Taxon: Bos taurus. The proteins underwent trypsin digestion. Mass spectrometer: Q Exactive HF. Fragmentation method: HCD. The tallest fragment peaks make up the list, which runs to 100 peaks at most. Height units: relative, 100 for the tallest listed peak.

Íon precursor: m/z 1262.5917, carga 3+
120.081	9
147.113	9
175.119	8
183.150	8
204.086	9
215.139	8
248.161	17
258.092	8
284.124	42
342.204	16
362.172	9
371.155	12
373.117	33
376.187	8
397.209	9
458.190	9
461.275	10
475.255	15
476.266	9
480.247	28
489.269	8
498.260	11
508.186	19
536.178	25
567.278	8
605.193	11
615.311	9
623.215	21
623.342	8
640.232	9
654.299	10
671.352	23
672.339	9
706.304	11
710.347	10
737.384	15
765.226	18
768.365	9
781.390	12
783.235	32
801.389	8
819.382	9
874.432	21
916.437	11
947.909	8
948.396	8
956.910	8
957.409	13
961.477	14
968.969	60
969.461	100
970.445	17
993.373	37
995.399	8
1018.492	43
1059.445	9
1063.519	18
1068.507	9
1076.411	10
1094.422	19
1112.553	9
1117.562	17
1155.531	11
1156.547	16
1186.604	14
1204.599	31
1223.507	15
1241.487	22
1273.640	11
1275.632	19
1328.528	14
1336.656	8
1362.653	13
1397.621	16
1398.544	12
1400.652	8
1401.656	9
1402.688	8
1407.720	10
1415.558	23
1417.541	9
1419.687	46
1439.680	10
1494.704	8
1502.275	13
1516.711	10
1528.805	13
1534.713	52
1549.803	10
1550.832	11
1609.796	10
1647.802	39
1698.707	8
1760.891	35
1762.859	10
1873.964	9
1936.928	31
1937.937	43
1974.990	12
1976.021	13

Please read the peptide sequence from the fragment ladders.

From precursor m/z 1262.5917 and charge 3+, the neutral mass comes to 3784.753 Da.

y-ion series, C-terminus onward, starting at 19.018 (water plus a proton):
y1 147.113: +128.095 = K
y2 248.161: +101.048 = T
y4 476.266: +228.105 = a gap consistent with D + L/I, or E + V, or M + P, or N + N
y5 623.342: +147.076 = F
y6 737.384: +114.042 = N
y7 874.432: +137.048 = H
y8 961.477: +87.045 = S
y9 1018.492: +57.015 = G
y10 1117.562: +99.070 = V
y11 1204.599: +87.037 = S
y12 1275.632: +71.033 = A
y13 1362.653: +87.021 = S
y14 1419.687: +57.034 = G
y15 1534.713: +115.026 = D
y16 1647.802: +113.089 = L/I
y17 1760.891: +113.089 = L/I
y18 1873.964: +113.073 = L/I
Gap from the last y ion to MH+: 1911.80 = a gap (residues unknown)

The b series goes from the N-terminus, and its starting value is a proton (1.007):
b2 258.092: +257.085 = a gap consistent with C(+57.02) + P, or E + Q
b3 373.117: +115.025 = D
b4 536.178: +163.061 = Y
b5 623.215: +87.037 = S
b6 783.235: +160.020 = C(+57.02)
b8 993.373: +210.138 = a gap consistent with L/I + P
b9 1094.422: +101.049 = T
b10 1241.487: +147.065 = F
b11 1328.528: +87.041 = S
b12 1415.558: +87.030 = S

Joining the ladders at b 1415.558 and y 1873.964: 497.25 = a gap (residues unknown)

Partial sequence: <gap 257.085>DYSC[Carbamidomethyl]<gap 210.138>TFSS<gap 497.25>LLLDGSASVGSHNF<gap 228.105>TK. Mass does not tell L from I, so L stands for either.

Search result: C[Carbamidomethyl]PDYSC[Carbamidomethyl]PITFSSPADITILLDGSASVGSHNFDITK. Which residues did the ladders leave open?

Gap 257.085 -> C[Carbamidomethyl]P (257.083)
Gap 210.138 -> PI (210.137)
Gap 497.25 -> PADIT (497.249)
Gap 228.105 -> DI (228.111)
Its calculated mass is 3784.760 Da, and the precursor gives 3784.753.

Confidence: 0.99
Fragment matches:
120.08	imm. F
147.11	y1+
215.14	IT internal
248.16	y2+
258.09	b2+
284.12	PAD internal
342.20	LLD internal
371.16	SPAD internal
373.12	b3+
376.19	FDI internal
397.21	PADI internal
476.27	y4+
508.19	a4+
536.18	b4+
605.19	b5-H2O+
623.22	b5+
623.34	y5+
710.35	y14++
737.38	y6+
765.23	b6-H2O+
783.24	b6+
874.43	y7+
961.48	y8+
993.37	b8+
1018.49	y9+
1076.41	b9-H2O+
1094.42	b9+
1117.56	y10+
1186.60	y11-H2O+
1204.60	y11+
1223.51	b10-H2O+
1241.49	b10+
1275.63	y12+
1328.53	b11+
1362.65	y13+
1401.66	y14-H2O+
1402.69	y14-NH3+
1415.56	b12+
1419.69	y14+
1502.28	y29++
1516.71	y15-H2O+
1534.71	y15+
1647.80	y16+
1698.71	b15+
1760.89	y17+
1873.96	y18+
1974.99	y19+